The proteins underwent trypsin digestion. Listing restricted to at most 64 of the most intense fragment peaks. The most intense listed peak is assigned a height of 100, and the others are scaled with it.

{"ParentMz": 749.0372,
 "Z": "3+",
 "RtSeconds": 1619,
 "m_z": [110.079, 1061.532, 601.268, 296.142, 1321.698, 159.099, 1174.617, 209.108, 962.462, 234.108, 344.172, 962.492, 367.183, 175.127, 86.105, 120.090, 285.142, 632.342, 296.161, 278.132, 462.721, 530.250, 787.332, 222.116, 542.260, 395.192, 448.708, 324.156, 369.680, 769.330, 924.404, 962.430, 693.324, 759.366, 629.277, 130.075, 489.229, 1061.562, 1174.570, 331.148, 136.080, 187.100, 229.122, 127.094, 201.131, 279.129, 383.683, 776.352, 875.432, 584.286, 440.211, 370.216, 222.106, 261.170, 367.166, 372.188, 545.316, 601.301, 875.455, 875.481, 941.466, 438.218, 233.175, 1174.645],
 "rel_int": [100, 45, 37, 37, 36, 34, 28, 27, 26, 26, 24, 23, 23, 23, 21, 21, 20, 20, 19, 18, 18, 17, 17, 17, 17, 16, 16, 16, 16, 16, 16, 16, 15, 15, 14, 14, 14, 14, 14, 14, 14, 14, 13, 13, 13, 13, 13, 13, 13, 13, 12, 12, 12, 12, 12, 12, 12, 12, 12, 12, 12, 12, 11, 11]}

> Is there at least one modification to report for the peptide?
Negative.

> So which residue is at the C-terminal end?
R (arginine).

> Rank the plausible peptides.
TGHAYAWHFLVSGWSALWR
Assignment confidence: very high

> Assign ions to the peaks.
- y2-NH3, 344.172
- b4, 367.166
- y7²⁺, 438.218
- y4, 545.316
- b6, 601.268
- y5, 632.342
- b7-H2O, 769.330
- b7, 787.332
- y7, 875.455
- b8, 924.404
- y8, 962.492
- y9, 1061.562
- y10, 1174.645
- y11, 1321.698

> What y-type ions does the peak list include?
y4, y5, y7, y8, y9, y10 and y11.

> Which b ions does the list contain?
b4, b6, b7 and b8.